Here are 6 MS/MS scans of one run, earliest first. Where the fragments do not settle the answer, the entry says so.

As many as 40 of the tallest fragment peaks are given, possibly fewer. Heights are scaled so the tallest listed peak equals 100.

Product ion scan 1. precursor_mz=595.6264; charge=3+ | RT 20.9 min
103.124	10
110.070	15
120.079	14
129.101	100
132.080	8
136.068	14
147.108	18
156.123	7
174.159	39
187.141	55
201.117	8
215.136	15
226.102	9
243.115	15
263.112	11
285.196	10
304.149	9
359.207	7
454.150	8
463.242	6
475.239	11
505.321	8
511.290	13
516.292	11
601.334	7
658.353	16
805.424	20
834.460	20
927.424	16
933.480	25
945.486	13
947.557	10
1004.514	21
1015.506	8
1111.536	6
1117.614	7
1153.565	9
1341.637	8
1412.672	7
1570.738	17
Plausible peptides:
1) TLSAATEALHADN[Deamidated]INDK, probability 45%
2) TLSAATEALHADNIN[Deamidated]DK, probability 15%
3) something else, probability 40%
Explained peaks, taking the likeliest candidate: {"y1-H2O": 129.10, "a2": 187.14, "y15": 1570.74, "y8": 927.42, "imm. H": 110.07, "b2": 215.14, "y12": 1341.64, "y13": 1412.67, "y10": 1111.54}

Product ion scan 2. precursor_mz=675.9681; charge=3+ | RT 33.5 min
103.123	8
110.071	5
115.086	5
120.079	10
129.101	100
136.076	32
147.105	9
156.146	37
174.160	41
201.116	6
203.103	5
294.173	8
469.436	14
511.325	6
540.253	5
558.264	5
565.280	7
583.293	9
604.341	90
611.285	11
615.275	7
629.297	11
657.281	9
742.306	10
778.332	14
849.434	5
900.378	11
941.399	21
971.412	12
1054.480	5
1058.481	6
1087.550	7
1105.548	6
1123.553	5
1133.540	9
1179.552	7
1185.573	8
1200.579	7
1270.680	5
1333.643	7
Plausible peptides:
1) KQDNEYYIASASDMDFK with an M+1 precursor, probability 90%
Matched intensity: 39%
Explained peaks: {"y1-H2O": 129.10, "imm. Y": 136.08, "b7": 941.40, "b6": 778.33, "y9": 971.41, "y8": 900.38, "y6": 742.31, "b2-H2O++": 120.08, "b5": 615.28, "b8": 1054.48, "y4": 540.25}

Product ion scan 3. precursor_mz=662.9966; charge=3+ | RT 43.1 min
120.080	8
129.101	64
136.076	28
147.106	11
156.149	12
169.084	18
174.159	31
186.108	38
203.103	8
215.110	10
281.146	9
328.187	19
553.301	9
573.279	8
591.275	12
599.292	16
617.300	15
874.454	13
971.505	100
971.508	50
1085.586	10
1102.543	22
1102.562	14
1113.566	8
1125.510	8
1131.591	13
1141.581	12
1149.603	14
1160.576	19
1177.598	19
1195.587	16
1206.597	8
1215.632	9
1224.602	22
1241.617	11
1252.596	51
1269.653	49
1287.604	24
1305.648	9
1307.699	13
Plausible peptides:
1) ANEEIDVLMPGYTHLQR with an M+1 precursor, probability 80%
2) something else, probability 20%
Explained peaks: {"y8": 971.51, "imm. Y": 136.08, "y9": 1102.54, "int(IDV)": 328.19, "y7": 874.45, "y10": 1215.63}

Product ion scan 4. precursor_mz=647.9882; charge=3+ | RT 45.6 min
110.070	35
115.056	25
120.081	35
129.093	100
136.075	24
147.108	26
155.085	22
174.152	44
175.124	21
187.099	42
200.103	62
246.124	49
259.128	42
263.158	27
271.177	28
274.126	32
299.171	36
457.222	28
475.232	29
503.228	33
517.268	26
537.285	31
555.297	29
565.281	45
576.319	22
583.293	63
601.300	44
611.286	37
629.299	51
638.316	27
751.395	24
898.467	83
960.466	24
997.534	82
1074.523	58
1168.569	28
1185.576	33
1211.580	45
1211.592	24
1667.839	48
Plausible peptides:
1) SWTELLHNSGDNADLIR with an M+1 precursor, probability 65%
2) something else, probability 35%
Explained peaks: {"y10": 1074.52, "a2": 246.12, "y15": 1667.84, "y11": 1211.58, "imm. H": 110.07, "y2-NH3": 271.18, "y9": 960.47}

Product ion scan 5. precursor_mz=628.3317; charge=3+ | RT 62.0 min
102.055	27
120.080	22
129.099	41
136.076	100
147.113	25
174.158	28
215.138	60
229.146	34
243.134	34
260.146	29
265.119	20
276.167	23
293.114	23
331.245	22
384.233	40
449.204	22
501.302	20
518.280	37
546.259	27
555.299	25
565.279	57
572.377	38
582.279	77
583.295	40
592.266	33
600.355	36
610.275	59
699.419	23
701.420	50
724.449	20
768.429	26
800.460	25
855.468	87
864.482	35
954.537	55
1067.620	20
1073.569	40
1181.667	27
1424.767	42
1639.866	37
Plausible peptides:
1) LESQGWNLVSHILETR with an M+1 precursor, probability 99%
Matched intensity: 30%
Explained peaks: {"y7": 855.47, "a2": 215.14, "y8": 954.54, "y12": 1424.77, "y14": 1639.87, "y13+++": 518.28, "b2": 243.13, "y10": 1181.67, "imm. E": 102.06, "y2": 276.17, "y9": 1067.62}

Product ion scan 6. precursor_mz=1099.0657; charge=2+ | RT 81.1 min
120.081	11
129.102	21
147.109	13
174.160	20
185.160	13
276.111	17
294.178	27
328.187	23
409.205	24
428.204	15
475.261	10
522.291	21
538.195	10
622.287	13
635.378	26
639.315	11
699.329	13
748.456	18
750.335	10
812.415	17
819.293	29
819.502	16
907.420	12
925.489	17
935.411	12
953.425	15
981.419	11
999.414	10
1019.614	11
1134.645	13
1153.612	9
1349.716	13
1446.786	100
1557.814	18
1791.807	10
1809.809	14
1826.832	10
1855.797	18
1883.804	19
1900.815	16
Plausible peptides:
1) VIDFM[Oxidation]QPSQDSLALLIDFK with an M+1 precursor, probability 99%
Matched intensity: 55%
Explained peaks: {"y13": 1446.79, "y2": 294.18, "y5": 635.38, "y3": 409.21, "b3": 328.19, "y1-H2O": 129.10, "y4": 522.29, "y6": 748.46, "y14-NH3": 1557.81, "y7": 819.50, "b5": 622.29, "y10": 1134.65, "y12": 1349.72, "imm. F": 120.08, "y9": 1019.61, "int(DFM[Oxidation]Q)": 538.20, "b4": 475.26, "b6": 750.34}

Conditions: Enzyme: trypsin.